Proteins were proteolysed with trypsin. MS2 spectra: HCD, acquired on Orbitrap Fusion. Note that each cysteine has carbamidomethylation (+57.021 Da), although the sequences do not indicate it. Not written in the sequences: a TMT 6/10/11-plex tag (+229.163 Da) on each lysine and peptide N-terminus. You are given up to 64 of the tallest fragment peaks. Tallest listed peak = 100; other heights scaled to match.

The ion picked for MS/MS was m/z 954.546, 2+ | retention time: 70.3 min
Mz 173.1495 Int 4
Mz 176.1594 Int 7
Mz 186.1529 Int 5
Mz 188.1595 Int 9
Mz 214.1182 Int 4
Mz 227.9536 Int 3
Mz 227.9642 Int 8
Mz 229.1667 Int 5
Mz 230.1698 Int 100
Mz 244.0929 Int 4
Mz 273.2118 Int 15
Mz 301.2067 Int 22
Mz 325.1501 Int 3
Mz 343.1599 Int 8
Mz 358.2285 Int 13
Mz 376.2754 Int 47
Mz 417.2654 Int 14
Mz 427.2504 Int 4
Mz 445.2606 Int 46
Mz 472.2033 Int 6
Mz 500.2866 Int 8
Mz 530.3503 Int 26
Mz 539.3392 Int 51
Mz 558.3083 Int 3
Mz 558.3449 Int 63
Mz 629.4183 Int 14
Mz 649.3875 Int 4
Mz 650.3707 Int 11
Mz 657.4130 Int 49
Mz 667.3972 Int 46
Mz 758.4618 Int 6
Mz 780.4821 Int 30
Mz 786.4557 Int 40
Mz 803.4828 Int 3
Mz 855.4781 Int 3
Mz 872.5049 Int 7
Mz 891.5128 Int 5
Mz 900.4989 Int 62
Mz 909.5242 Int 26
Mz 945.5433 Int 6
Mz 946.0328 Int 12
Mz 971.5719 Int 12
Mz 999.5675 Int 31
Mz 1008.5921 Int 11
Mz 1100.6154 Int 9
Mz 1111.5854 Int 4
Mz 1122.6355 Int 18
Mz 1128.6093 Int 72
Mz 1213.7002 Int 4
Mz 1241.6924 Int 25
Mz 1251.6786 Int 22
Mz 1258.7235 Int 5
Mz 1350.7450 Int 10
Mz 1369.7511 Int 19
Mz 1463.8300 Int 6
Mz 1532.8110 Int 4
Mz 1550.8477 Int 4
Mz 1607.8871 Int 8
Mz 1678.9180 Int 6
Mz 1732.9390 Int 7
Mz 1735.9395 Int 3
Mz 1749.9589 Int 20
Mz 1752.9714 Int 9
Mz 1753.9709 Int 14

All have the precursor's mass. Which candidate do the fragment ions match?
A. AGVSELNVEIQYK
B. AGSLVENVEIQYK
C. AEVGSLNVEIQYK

Candidate B.

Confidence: 99%
Explained peaks: int(NV) = 214.1182; tag ion = 230.1698; int(EN) = 244.0929; a1 = 273.2118; b1 = 301.2067; int(VEN-H2O) = 325.1501; int(VEN) = 343.1599; b2 = 358.2285; y1 = 376.2754; a3 = 417.2654; b3-H2O = 427.2504; b3 = 445.2606; int(ENVE) = 472.2033; a4 = 530.3503; y2 = 539.3392; b4 = 558.3449; a5 = 629.4183; y3-H2O = 649.3875; y3-NH3 = 650.3707; b5 = 657.4130; y3 = 667.3972; a6 = 758.4618; y4 = 780.4821; b6 = 786.4557; a7 = 872.5049; y5-H2O = 891.5128; b7 = 900.4989; y5 = 909.5242; prec-H2O(2+) = 945.5433; prec-NH3(2+) = 946.0328; a8 = 971.5719; b8 = 999.5675; y6 = 1008.5921; a9 = 1100.6154; b9-NH3 = 1111.5854; y7 = 1122.6355; b9 = 1128.6093; a10 = 1213.7002; b10 = 1241.6924; y8 = 1251.6786; y9 = 1350.7450; b11 = 1369.7511; y10 = 1463.8300; b12 = 1532.8110; y12 = 1607.8871